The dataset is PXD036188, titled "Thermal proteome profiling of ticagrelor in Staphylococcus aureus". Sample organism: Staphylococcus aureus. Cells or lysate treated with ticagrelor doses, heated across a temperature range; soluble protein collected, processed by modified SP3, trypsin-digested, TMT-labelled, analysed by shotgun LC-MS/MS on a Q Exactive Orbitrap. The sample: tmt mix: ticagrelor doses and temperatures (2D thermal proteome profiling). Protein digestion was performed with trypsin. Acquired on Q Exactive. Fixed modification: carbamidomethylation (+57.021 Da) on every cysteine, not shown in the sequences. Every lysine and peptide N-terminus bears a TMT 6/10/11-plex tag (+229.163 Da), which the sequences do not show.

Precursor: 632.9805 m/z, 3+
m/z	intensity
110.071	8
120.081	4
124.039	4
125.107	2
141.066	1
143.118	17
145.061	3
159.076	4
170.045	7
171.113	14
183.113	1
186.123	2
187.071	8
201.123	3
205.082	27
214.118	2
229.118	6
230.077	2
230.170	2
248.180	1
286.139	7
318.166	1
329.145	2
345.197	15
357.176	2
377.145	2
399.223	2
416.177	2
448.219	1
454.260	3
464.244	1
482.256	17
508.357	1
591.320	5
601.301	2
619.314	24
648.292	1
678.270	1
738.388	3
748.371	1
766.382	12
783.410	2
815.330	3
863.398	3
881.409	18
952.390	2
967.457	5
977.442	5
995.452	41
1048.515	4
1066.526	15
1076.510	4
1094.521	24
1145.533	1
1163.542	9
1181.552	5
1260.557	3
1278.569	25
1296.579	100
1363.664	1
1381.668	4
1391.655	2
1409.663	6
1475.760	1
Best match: DHHFDNVSDIIGLDA
Est. probability: 99%
Close rivals: none close
Chemical formula: C80[13C]4H126N21[15N]O28; Monoisotopic mass: 1895.9216 Da; Precursor mass error: -1.0 ppm; Share of listed intensity explained: 91%; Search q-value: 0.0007; Precursor neutral mass: 1895.920 Da; Residues whose order the peaks leave open: I11-G12, D14-A15
Matched peaks:
  110.071 immonium H
  120.081 immonium F
  143.118 internal IG-CO
  171.113 internal IG
  186.123 internal NV-CO
  187.071 y2-H2O
  201.123 internal DI-CO
  205.082 y2
  214.118 internal NV
  229.118 internal DI
  230.077 internal DN
  230.170 whole tag
  286.139 internal GLD
  318.166 y3
  329.145 internal DNV
  345.197 b1
  357.176 y4-H2O
  377.145 internal FDN
  399.223 internal DIIG
  416.177 internal DNVS
  454.260 a2
  464.244 b2-H2O
  482.256 b2
  591.320 a3
  601.301 b3-H2O
  619.314 b3
  738.388 a4
  748.371 b4-H2O
  766.382 b4
  863.398 b5-H2O
  881.409 b5
  967.457 a6
  977.442 b6-H2O
  995.452 b6
  1066.526 a7
  1076.510 b7-H2O
  1094.521 b7
  1163.542 b8-H2O
  1181.552 b8
  1278.569 b9-H2O
  1296.579 b9
  1381.668 a10
  1391.655 b10-H2O
  1409.663 b10